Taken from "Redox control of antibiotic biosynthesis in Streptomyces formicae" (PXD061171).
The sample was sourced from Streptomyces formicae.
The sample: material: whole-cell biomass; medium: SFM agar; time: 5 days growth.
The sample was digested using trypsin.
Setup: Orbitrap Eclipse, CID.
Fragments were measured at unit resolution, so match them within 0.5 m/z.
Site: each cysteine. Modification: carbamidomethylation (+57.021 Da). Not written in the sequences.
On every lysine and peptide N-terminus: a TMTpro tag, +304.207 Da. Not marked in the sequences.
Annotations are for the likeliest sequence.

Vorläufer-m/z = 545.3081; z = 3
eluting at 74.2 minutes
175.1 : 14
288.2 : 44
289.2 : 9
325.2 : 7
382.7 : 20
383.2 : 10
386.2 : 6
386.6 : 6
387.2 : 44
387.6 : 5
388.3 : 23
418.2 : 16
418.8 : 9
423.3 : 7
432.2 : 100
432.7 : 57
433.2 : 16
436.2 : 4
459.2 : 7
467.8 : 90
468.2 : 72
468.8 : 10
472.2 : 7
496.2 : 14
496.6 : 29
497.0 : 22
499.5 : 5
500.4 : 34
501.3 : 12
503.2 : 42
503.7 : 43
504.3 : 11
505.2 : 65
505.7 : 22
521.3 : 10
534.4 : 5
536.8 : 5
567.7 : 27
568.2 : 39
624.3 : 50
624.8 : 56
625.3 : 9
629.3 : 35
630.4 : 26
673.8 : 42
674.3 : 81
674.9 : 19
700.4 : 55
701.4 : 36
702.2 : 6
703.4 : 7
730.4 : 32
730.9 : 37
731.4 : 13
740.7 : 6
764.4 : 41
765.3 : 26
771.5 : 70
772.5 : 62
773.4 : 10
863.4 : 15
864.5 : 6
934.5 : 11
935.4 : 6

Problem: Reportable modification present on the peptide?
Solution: No modification to report.

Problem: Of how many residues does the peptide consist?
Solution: Its length is 12 residues.

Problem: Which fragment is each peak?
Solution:
ion	m/z
y1	175.1
y2	288.2
y3	387.2
y4	500.4
y5	629.3
y6	700.4
y7	771.5
y7(2+)	386.2
y8(2+)	436.2
b2	521.3
b3(2+)	325.2
b4	764.4
b4(2+)	382.7
b5	863.4
b6	934.5
b6(2+)	467.8
b7(2+)	503.7
b8(2+)	568.2
b9(2+)	624.8
b10(2+)	674.3
b11(2+)	730.9
y4 M+1	501.3
b4 M+1	765.3
b5 M+1	864.5
b6 M+1	935.4

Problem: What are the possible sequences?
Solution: SEQDVAAELVLR
Estimated confidence: 0.99
Lower-ranked matches: -

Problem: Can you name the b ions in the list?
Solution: b2, b3, b4, b5, b6, b7, b8, b9, b10 and b11.

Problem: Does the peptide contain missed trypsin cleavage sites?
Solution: No missed cleavages.

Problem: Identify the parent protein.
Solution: allantoinase (KY5_6613, A0A291QIU8), residues 2 to 13.

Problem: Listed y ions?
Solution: y1, y2, y3, y4, y5, y6, y7 and y8.